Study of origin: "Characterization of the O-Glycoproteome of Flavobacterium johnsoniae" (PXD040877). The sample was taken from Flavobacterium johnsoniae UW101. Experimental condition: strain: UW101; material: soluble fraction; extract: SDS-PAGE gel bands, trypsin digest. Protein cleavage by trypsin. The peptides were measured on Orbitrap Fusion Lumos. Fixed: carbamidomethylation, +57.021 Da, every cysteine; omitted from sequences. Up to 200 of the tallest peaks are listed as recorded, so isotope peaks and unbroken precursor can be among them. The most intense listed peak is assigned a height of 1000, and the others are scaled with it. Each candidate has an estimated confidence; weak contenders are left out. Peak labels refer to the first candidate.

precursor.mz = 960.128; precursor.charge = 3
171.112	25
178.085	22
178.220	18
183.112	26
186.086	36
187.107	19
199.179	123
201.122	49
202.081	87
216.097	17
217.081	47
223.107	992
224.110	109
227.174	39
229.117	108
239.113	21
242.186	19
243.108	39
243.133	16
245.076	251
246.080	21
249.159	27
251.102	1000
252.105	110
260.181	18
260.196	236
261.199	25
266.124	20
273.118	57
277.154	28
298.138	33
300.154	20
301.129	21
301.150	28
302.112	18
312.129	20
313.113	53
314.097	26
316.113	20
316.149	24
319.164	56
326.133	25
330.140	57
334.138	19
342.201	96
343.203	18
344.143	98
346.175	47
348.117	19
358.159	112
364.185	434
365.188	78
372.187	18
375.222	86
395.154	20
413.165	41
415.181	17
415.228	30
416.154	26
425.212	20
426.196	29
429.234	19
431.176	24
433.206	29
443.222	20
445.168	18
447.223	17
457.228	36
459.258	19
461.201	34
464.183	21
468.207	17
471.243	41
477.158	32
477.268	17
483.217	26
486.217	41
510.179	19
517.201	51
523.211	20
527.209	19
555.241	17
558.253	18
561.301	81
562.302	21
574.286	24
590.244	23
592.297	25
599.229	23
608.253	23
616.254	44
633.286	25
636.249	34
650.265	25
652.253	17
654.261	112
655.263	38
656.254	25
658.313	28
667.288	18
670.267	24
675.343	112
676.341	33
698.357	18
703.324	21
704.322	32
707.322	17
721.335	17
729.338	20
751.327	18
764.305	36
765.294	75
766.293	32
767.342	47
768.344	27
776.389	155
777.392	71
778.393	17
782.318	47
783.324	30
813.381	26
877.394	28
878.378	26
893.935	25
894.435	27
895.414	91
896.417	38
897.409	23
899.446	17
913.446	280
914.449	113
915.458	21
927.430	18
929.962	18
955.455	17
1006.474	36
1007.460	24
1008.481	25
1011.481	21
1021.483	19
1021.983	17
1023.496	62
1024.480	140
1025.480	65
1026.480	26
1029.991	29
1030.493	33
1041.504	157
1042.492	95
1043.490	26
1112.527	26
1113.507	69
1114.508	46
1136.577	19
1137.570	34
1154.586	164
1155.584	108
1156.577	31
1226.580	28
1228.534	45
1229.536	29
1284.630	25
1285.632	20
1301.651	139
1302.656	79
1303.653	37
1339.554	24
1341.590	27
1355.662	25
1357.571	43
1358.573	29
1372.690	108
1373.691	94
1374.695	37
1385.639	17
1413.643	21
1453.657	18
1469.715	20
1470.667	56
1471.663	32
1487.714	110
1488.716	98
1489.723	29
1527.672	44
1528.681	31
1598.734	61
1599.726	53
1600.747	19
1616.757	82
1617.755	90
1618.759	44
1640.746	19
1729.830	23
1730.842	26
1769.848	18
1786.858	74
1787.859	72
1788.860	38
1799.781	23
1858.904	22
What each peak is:
- y2, 260.196
- y3, 375.222
- y4, 561.301
- y5, 675.343
- y6, 776.389
- y7, 913.446
- y7++, 457.228
- y8, 1041.504
- y9, 1154.586
- y10, 1301.651
- y11, 1372.690
- y12, 1487.714
- y13, 1616.757
- y14, 1729.830
- y15, 1786.858
- y15++, 893.935
- y18++, 1029.991
- b2, 251.102
- b3, 364.185
- b4, 477.268
- b5, 592.297
- b6, 721.335
- b9, 1021.483
- y2-H2O, 242.186
- y5-NH3, 658.313
- y8-H2O, 1023.496
- y8-NH3, 1024.480
- y9-H2O, 1136.577
- y9-NH3, 1137.570
- y10-NH3, 1284.630
- y11-NH3, 1355.662
- y12-H2O, 1469.715
- y13-H2O, 1598.734
- y15-NH3, 1769.848
- b3-H2O, 346.175
- b4-H2O, 459.258
- b5-H2O, 574.286
- b6-H2O, 703.324
- a2, 223.107
- internal GL, 171.112
- internal NA, 186.086
- internal VS, 187.107
- internal LI-CO, 199.179
- internal ID-CO, 201.122
- internal SN, 202.081
- internal TN, 216.097
- internal DE-CO, 217.081
- internal LI, 227.174
- internal ID, 229.117
- internal HT, 239.113
- internal NAG, 243.108
- internal LE, 243.133
- internal DE, 245.076
- internal YL-CO, 249.159
- internal QH, 266.124
- internal SNA, 273.118
- internal YL, 277.154
- internal EVS-H2O, 298.138
- internal GLE, 300.154
- internal NW, 301.129
- internal VSN, 301.150
- internal WD, 302.112
- internal EDA, 316.113
- internal EVS, 316.149
- internal DEV-H2O, 326.133
- internal SNAG, 330.140
- internal DAF, 334.138
- internal LID, 342.201
- internal DEV, 344.143
- internal IDE, 358.159
- internal VSNA, 372.187
- internal GLED, 415.181
- internal NWD, 416.154
- internal DEVS, 431.176
- internal DAFI, 447.223
- internal LIDE, 471.243
- internal TNWD, 517.201
- a2 isotope, 224.110
- internal DE isotope, 246.080
- b2 isotope, 252.105
- y2 isotope, 261.199
- internal LID isotope, 343.203
- b3 isotope, 365.188
- y4 isotope, 562.302
- y5 isotope, 676.341
- y6 isotope, 777.392
- y6 2nd isotope, 778.393
- y15++ isotope, 894.435
- y7 isotope, 914.449
- y7 2nd isotope, 915.458
- y8-NH3 isotope, 1025.480
- y8-NH3 2nd isotope, 1026.480
- y18++ isotope, 1030.493
- y9 isotope, 1155.584
- y9 2nd isotope, 1156.577
- y10-NH3 isotope, 1285.632
- y10 isotope, 1302.656
- y10 2nd isotope, 1303.653
- y11 isotope, 1373.691
- y11 2nd isotope, 1374.695
- y12 isotope, 1488.716
- y12 2nd isotope, 1489.723
- y13-H2O isotope, 1599.726
- y13 isotope, 1617.755
- y13 2nd isotope, 1618.759
- y14 isotope, 1730.842
- y15 isotope, 1787.859
- y15 2nd isotope, 1788.860
Top hit: SYLIDEVSNAGLEDAFIQHTNWDIK
Confidence: 0.99
Mods: none
Formula: C129H192N32O43
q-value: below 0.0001
Source protein: Uridine phosphorylase (Fjoh_2837, A5FG12)
Taxon: Flavobacterium johnsoniae
Measured neutral mass: 2877.362 Da
Order not fixed by the main ion series: S1-Y2, S8-N9, I24-K25